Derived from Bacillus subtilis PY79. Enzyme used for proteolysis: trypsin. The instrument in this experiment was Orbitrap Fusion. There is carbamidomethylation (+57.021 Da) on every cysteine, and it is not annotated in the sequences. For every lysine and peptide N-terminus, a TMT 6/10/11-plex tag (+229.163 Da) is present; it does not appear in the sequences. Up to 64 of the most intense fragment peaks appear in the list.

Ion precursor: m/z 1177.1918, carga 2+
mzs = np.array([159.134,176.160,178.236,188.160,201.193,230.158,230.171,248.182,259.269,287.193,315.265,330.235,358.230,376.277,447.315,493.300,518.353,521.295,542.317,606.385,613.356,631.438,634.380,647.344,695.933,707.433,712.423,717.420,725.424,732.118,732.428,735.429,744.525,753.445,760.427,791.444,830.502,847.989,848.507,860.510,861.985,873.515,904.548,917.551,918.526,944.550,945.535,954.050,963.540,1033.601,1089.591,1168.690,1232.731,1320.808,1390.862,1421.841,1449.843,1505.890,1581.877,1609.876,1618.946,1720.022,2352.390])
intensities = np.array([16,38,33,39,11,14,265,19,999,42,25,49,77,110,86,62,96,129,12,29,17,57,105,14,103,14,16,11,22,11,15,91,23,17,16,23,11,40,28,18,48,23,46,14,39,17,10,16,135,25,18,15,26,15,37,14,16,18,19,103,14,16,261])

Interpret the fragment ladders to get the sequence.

The precursor at m/z 1177.1918, charge 2+, has a neutral mass of 2352.369 Da.

y ions read from the C-terminal end; the starting point is water plus a proton (19.018):
y1 376.277: +357.259 = K(+229.16)
y2 447.315: +71.038 = A
y3 518.353: +71.038 = A
y4 631.438: +113.085 = L/I
y5 744.525: +113.087 = L/I
y6 904.548: +160.023 = C(+57.02)
y7 1033.601: +129.053 = E
y8 1390.862: +357.261 = K(+229.16)
y9 1505.890: +115.028 = D
y11 1720.022: +214.132 = a gap consistent with L/I + T
Interval from the last y ion to the full peptide (MH+): 633.35 = residues not identified by this step

b series read N-terminus first; origin at a proton (1.007):
b1 287.193: +286.186 = G with the terminal +229.16
b2 358.230: +71.037 = A
b3 521.295: +163.065 = Y
b4 634.380: +113.085 = L/I
b5 735.429: +101.049 = T
b6 848.507: +113.078 = L/I
b7 963.540: +115.033 = D
b8 1320.808: +357.268 = K(+229.16)
b9 1449.843: +129.035 = E
b10 1609.876: +160.033 = C(+57.02)

The assignment is GAYLTLDKECILAAK, and calculation gives its mass as 2352.370 Da. Caveat: nothing in these steps tells L from I.

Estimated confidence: very strong, 99%
Marked peaks: 230.171: intact tag, 287.193: b1, 330.235: a2, 358.230: b2, 376.277: y1, 447.315: y2, 493.300: a3, 518.353: y3, 521.295: b3, 606.385: a4, 631.438: y4, 634.380: b4, 647.344: int. KEC, 695.933: y8(2+), 707.433: a5, 717.420: b5-H2O, 725.424: b9(2+), 735.429: b5, 744.525: y5, 753.445: y9(2+), 760.427: int. KECI, 830.502: b6-H2O, 848.507: b6, 860.510: y11(2+), 861.985: b11(2+), 904.548: y6, 918.526: b12(2+), 945.535: b7-H2O, 954.050: b13(2+), 963.540: b7, 1033.601: y7, 1168.690: p-NH3(2+), 1320.808: b8, 1390.862: y8, 1421.841: a9, 1449.843: b9, 1505.890: y9, 1581.877: a10, 1609.876: b10, 1720.022: y11